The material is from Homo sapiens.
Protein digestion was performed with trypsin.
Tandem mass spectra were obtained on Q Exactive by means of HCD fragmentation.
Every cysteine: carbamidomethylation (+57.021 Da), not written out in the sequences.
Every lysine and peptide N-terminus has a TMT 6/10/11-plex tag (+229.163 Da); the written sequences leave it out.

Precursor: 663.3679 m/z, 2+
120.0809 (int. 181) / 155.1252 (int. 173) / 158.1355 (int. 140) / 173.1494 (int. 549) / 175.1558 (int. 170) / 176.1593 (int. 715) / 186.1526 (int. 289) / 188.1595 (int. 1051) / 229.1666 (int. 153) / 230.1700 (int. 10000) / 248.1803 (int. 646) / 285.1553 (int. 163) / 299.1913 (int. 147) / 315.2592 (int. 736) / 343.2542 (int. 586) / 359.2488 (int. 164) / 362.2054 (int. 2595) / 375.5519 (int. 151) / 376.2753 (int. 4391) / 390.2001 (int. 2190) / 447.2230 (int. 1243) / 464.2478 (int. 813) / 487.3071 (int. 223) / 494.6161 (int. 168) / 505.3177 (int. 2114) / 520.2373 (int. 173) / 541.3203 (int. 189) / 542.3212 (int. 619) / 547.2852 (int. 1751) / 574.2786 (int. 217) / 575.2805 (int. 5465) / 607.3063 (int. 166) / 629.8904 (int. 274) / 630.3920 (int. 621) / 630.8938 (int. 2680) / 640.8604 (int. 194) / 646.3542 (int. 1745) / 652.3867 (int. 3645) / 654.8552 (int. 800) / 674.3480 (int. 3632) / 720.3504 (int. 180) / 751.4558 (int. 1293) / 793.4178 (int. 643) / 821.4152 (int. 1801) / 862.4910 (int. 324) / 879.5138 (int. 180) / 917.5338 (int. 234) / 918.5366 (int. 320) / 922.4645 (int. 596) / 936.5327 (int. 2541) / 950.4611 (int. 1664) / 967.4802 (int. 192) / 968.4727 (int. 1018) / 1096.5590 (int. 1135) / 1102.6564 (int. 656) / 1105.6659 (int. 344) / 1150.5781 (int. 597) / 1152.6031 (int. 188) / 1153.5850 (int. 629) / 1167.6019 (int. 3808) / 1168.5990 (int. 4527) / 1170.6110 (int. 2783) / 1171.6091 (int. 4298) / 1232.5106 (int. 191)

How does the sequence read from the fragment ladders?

From precursor m/z 663.3679 and charge 2+, the neutral mass comes to 1324.721 Da.

y ladder as read from the C-terminus, with water plus a proton (19.018) as the base:
y1 376.2753: +357.2575 = K(+229.16)
y2 505.3177: +129.0424 = E
y3 652.3867: +147.0690 = F
y4 751.4558: +99.0691 = V
y5 879.5138: +128.0580 = Q
y6 936.5327: +57.0189 = G
Delta mass, final y ion to intact peptide (MH+): 389.20 = C(+57.02) with the terminal +229.16

Beginning at a proton (1.007), read the b ions from the N-terminus:
b1 390.2001: +389.1928 = C(+57.02) with the terminal +229.16
b2 447.2230: +57.0229 = G
b3 575.2805: +128.0575 = Q
b4 674.3480: +99.0675 = V
b5 821.4152: +147.0672 = F
b6 950.4611: +129.0459 = E
MH+ less water exceeds the last b ion by 357.26, corresponding to K(+229.16)

The peptide matched here is CGQVFEK; its mass is calculated as 1324.722 Da.

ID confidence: firm
Fragment annotation: y1 (376.2753); y2 (505.3177); y3 (652.3867); y4 (751.4558); y5 (879.5138); y6 (936.5327); b1 (390.2001); b2 (447.2230); b3 (575.2805); b4 (674.3480); b5 (821.4152); b6 (950.4611); y1-NH3 (359.2488); y2-H2O (487.3071); y5-NH3 (862.4910); a1 (362.2054); a3 (547.2852); a4 (646.3542); a5 (793.4178); a6 (922.4645); p-NH3 2+ (654.8552); int. GQV (285.1553); immonium F (120.0809); intact tag (230.1700)